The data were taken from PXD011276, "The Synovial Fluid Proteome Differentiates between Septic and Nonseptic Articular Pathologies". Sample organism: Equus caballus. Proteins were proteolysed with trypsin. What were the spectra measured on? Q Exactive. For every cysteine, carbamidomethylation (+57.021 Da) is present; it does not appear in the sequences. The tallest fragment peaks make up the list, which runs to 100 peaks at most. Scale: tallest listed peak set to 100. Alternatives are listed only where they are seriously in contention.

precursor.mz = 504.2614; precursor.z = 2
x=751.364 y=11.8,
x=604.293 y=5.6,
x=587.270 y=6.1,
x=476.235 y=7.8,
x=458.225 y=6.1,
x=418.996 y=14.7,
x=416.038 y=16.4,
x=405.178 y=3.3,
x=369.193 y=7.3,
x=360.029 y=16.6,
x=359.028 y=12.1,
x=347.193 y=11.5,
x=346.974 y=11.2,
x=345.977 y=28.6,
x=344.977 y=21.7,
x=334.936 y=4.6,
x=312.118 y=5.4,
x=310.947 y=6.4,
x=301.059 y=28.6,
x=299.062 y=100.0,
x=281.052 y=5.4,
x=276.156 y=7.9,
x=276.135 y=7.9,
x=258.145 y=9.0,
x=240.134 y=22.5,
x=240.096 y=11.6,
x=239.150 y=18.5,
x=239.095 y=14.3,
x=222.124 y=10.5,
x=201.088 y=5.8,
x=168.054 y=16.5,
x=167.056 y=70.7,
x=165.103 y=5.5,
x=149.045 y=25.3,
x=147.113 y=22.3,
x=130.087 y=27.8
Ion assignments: 147.113 (y1); 276.156 (y2); 347.193 (y3); 476.235 (y4); 604.293 (y5); 751.364 (y6); 130.087 (y1-NH3); 258.145 (y2-H2O); 458.225 (y4-H2O); 587.270 (y5-NH3); 239.150 (b2-H2O); 240.134 (b2-NH3); 405.178 (int(FQE))
Sequence: QKFQEAEK
Match confidence: almost certain, 99%
Modifications: none | Molecular formula: C44H70N12O15 | Monoisotopic mass: 1006.5084 Da | Explained intensity: 26% | Bonds covered: 6 of 7 | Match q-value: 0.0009 | Measured neutral mass: 1006.508 Da